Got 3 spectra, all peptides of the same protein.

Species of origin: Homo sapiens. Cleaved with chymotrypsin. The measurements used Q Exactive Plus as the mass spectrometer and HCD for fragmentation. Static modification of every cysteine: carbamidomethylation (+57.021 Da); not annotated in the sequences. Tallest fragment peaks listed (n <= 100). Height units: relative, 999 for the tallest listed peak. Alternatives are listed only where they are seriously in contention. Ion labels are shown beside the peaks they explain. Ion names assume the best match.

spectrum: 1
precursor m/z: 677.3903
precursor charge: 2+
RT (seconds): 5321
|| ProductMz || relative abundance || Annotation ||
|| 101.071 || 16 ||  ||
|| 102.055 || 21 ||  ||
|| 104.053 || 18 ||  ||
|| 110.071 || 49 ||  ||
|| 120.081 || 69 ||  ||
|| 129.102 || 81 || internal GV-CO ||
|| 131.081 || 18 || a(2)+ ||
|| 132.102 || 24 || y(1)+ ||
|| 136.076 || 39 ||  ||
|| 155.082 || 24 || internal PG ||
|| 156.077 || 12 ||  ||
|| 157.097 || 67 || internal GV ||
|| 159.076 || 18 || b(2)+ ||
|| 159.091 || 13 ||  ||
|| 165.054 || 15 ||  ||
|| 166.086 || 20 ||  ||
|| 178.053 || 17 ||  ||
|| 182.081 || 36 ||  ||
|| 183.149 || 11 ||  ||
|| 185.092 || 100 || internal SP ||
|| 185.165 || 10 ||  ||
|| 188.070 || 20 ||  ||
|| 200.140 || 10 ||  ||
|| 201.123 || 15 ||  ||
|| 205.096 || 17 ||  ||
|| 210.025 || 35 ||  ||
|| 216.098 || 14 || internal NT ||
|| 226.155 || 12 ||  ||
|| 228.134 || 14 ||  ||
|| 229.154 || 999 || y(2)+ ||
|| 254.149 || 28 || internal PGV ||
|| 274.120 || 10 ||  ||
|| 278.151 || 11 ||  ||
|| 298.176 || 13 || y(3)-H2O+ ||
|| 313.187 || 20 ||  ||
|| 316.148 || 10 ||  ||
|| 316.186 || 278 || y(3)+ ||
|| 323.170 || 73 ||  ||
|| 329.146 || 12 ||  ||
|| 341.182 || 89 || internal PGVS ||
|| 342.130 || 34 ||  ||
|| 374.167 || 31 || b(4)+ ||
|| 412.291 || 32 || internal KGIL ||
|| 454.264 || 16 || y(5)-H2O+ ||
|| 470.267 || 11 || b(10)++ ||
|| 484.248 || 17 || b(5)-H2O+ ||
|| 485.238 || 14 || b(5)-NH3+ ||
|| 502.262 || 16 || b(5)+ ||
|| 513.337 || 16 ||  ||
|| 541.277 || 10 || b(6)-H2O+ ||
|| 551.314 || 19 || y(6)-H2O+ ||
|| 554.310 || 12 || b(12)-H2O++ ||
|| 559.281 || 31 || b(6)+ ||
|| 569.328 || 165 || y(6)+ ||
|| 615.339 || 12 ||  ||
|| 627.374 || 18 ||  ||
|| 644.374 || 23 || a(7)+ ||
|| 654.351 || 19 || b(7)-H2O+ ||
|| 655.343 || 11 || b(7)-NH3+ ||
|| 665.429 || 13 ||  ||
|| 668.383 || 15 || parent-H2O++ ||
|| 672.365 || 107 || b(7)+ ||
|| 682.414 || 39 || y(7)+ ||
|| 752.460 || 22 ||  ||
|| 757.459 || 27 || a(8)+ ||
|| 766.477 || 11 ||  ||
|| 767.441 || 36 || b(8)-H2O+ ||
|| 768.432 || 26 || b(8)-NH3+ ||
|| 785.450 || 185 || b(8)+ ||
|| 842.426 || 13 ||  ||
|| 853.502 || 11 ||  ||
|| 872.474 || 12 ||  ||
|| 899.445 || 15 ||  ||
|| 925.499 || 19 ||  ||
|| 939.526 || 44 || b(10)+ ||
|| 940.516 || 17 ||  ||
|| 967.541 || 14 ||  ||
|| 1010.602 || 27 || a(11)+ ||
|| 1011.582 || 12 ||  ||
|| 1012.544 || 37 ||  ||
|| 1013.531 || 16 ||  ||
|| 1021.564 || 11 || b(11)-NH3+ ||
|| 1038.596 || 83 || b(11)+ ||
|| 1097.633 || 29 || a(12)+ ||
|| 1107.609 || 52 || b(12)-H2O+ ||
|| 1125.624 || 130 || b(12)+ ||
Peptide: SANTKGILPGVSPL
Chance of being right: 99%

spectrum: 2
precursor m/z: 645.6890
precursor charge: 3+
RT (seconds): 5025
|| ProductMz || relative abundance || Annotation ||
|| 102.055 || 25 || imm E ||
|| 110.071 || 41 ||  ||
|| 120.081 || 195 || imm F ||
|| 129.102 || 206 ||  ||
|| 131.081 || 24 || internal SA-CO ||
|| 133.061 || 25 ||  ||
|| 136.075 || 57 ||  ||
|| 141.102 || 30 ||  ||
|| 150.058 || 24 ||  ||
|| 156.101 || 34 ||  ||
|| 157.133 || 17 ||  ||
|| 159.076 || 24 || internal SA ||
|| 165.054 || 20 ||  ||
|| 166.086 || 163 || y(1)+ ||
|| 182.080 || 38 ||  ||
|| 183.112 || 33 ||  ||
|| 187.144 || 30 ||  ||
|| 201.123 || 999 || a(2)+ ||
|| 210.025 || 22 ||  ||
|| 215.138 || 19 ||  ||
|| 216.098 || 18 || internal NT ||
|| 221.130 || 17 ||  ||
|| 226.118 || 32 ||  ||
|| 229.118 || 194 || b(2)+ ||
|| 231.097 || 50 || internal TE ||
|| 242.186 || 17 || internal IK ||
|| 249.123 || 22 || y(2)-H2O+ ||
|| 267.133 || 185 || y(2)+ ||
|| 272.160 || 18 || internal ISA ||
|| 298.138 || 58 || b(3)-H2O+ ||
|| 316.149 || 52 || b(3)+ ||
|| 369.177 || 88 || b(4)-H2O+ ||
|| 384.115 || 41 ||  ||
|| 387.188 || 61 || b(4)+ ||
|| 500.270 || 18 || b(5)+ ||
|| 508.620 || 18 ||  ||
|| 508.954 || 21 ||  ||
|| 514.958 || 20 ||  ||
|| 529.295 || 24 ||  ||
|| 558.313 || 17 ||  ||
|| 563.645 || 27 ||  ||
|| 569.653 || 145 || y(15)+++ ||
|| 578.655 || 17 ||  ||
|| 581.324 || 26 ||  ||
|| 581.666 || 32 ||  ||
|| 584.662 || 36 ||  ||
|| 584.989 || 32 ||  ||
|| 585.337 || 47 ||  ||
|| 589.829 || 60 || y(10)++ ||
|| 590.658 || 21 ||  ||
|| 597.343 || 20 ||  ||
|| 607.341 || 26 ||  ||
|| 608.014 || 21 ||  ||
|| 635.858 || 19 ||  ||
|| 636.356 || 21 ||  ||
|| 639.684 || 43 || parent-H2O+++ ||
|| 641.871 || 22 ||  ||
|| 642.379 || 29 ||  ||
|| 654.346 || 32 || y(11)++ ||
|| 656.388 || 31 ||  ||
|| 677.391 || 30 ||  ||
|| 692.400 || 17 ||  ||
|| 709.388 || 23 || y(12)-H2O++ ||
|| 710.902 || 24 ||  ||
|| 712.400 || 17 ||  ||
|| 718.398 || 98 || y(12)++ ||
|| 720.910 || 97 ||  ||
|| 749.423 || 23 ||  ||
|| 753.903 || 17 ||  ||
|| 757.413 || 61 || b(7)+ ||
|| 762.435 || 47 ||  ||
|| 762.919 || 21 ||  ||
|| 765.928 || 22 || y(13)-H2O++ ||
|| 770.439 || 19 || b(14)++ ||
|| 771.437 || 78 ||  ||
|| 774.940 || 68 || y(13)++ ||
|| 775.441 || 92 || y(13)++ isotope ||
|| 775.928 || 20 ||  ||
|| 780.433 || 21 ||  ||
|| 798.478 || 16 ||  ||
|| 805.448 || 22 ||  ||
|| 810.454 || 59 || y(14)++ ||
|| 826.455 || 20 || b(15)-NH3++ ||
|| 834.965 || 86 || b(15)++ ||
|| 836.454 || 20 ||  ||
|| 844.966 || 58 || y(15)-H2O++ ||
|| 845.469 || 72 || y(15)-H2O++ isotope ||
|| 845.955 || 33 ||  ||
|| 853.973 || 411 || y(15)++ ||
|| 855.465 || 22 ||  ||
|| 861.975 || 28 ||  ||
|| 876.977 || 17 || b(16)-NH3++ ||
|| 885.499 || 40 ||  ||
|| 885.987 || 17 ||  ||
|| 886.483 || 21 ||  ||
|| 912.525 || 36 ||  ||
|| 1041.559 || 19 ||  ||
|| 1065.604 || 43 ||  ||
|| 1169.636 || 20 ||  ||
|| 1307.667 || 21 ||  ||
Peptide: DISAIKEIRLGKNTETF
Chance of being right: 99%

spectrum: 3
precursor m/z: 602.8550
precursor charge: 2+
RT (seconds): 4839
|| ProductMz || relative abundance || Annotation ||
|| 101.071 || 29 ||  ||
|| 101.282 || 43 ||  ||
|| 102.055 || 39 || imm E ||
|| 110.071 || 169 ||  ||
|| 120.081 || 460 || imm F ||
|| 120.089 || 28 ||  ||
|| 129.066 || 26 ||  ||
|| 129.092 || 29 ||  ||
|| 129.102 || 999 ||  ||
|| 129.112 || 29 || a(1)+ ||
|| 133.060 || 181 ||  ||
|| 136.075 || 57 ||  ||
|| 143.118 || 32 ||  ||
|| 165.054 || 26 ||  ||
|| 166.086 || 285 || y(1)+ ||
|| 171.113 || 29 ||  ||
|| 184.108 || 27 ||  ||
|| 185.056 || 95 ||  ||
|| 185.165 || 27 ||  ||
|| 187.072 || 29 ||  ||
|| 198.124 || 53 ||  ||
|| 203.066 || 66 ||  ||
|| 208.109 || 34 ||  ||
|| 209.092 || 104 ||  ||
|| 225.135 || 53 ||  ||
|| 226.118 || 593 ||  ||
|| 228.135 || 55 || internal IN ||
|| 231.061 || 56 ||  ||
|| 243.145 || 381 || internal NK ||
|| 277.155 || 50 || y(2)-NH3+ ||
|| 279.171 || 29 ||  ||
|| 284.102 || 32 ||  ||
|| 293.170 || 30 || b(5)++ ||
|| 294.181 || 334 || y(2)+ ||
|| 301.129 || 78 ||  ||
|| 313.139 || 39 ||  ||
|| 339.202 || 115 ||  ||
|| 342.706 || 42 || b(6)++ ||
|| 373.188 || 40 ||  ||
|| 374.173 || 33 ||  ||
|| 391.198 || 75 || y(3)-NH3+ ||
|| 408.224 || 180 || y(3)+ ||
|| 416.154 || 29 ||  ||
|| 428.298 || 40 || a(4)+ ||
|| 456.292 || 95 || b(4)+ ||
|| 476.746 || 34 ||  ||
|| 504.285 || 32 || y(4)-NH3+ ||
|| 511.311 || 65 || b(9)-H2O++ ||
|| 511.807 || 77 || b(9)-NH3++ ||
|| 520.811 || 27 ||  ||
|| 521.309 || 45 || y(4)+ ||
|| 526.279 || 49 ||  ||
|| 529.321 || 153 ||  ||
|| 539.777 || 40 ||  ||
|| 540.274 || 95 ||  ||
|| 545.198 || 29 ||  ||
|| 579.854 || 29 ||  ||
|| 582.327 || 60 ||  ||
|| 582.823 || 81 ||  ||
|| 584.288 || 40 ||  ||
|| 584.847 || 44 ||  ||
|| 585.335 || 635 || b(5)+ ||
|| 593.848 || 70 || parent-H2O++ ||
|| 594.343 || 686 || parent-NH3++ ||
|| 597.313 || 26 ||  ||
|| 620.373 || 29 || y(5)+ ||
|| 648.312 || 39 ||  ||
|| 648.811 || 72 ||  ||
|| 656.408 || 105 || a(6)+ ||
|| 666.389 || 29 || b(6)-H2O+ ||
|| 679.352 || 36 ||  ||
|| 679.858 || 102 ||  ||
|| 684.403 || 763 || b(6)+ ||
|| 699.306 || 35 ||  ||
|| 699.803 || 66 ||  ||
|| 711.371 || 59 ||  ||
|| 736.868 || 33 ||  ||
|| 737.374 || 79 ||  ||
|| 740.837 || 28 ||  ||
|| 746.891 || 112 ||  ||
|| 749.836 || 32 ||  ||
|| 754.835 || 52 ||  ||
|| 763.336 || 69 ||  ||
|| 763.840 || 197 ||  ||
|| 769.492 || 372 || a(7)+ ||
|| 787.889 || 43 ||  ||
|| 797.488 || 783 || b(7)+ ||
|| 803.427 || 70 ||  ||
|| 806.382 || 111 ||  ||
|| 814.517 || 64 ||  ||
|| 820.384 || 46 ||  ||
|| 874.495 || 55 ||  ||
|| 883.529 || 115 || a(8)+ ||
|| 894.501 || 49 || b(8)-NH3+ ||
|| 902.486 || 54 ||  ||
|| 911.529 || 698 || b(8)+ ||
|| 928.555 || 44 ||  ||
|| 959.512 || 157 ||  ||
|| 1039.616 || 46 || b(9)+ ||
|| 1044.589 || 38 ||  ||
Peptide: RSVIEVINKF
Chance of being right: 99%

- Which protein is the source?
  Inactive phospholipase C-like protein 1 (PLCL1, Q15111).

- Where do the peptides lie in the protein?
  DISAIKEIRLGKNTETF (159-175), RSVIEVINKF (469-478), SANTKGILPGVSPL (708-721).

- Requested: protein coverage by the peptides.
  The peptides cover 41 of the 1095 residues, i.e. 4%.